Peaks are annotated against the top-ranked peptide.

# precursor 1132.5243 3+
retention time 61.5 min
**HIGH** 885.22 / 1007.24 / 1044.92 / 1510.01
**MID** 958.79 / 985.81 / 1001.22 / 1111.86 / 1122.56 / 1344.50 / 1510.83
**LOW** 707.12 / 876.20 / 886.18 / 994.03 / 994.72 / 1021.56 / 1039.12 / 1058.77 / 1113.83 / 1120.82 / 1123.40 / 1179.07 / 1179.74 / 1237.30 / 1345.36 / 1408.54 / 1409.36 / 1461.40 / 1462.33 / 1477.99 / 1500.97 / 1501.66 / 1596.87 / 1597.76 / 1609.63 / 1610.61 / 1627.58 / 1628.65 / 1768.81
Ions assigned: 1768.81 -> y17; 885.22 -> y17++; 958.79 -> y18++ +F; 994.03 -> y19++ +A; 1122.56 -> y22++ +GAE; 1510.01 -> y29++; 1007.24 -> y29+++; 1044.92 -> y30+++ +L; 1627.58 -> b15; 1596.87 -> b30++; 1609.63 -> b15-H2O; 1001.22 -> y29-NH3+++ or y29-H2O+++; 1628.65 -> b15 13C
Candidate: YTLPSM[Oxidation]SQDIGAEAFPSGDYEVTGTVTDKDGK (probable)
Chemical formula: C146H223N35O56S; Mass error: +3.3 ppm; Explained intensity: 71%; Residues the ladder does not order: Y1-T2, P4-I10, G11-E13, P16-D30, G31-K32

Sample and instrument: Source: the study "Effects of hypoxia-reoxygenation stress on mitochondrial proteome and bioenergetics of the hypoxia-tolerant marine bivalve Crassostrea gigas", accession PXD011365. The biological source of the sample is Magallana gigas. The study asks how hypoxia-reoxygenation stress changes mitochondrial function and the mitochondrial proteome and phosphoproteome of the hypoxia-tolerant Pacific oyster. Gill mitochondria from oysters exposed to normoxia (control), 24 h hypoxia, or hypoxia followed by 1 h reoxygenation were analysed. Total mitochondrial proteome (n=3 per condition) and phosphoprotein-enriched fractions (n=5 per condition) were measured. Conditions of this sample: material: gill mitochondria. enzyme=trypsin. Method used for fragmentation: CID. Expect fragment mass errors of up to 0.5 m/z.